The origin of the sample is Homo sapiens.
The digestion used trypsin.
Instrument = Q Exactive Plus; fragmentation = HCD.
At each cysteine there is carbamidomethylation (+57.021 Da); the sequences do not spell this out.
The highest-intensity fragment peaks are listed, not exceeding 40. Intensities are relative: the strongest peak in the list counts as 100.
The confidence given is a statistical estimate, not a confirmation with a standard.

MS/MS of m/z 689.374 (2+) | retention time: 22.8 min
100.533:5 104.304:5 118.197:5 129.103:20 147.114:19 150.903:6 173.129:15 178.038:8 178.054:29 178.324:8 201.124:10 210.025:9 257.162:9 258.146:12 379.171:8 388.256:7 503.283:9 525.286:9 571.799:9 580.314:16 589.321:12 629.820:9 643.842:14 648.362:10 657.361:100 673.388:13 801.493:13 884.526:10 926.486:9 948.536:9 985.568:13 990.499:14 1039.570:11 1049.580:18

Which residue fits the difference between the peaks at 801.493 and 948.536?
A gap of 147.043 fits methionine (M) with oxidation, residue mass 147.035.

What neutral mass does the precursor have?
Evaluating 2 × (m/z − 1.00728) gives 1376.733 Da.

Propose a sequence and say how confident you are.
VTQTM(ox)KGLDIQK, 99%

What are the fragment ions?
y1-H2O = 129.103 | y1 = 147.114 | y9 = 1049.580 | y10-H2O++ = 580.314 | a2 = 173.129 | b9 = 990.499 | y6 = 673.388 | y7 = 801.493 | y9-CH4SO = 985.568 | y10++ = 589.321 | y2-NH3 = 258.146 | b2 = 201.124 | y8-CH4SO = 884.526 | y9++ = 525.286 | y4 = 503.283 | y8 = 948.536 | y2-H2O = 257.162 | y3 = 388.256

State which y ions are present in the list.
y1, y3, y4, y6, y7, y8, y9 and y10.

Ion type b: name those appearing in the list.
b2 and b9.